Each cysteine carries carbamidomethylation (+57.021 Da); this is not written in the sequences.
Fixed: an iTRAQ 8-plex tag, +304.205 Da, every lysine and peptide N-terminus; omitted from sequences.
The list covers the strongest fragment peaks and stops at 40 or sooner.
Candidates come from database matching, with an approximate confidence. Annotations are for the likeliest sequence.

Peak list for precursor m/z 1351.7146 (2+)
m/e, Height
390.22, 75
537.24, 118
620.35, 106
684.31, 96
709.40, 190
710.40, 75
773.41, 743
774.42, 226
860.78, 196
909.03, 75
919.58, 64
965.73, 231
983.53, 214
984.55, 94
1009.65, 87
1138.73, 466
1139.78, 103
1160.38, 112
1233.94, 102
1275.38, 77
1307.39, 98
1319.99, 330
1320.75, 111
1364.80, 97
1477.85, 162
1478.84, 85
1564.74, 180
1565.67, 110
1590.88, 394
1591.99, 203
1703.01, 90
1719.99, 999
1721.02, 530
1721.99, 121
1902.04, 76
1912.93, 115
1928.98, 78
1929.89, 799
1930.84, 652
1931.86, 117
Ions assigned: 773.41 y6+, 983.53 y8+ +PI, 1564.74 y13+, 1009.65 b4+, 1138.73 b5+ +E, 1364.80 b7+ +PE, 1477.85 b8+ +L, 1590.88 b9+ +L, 1719.99 b10+ +E, 860.78 b10++, 909.03 b11++ +P, 1929.89 b12+ +I, 965.73 b12++, 1160.38 b15++ +PYE, 1233.94 b16++ +F, 1307.39 b17++ +M(+15.99), 1703.01 b10-NH3+, 1912.93 b12-NH3+, 1902.04 a12+, 774.42 y6+ M+1, 984.55 y8+ M+1, 1139.78 b5+ M+1, 1478.84 b8+ M+1, 1565.67 y13+ M+1, 1591.99 b9+ M+1, 1721.02 b10+ M+1, 1930.84 b12+ M+1
Top hit: TNGKEPELLEPIPYEFM(+15.99)A
Estimated probability: 0.99
PTMs: oxidation on M17
Formula: C109[13C]14H192N26[15N]2O37S
Theoretical neutral mass: 2701.4134 Da
Mass error: +0.5 ppm
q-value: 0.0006
Measured neutral mass: 2701.415 Da
Order taken from the database: T1-K4, P6-E7, P13-E15

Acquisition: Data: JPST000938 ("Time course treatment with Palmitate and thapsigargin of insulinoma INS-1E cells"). Species: Rattus rattus. Experimental condition: material: INS-1E insulinoma cells; strain: INS-1E. The peptides come from proteins digested with trypsin. Instrument used: LTQ Orbitrap Velos. Fragmentation used: CID. Expect fragment mass errors of up to 0.5 m/z.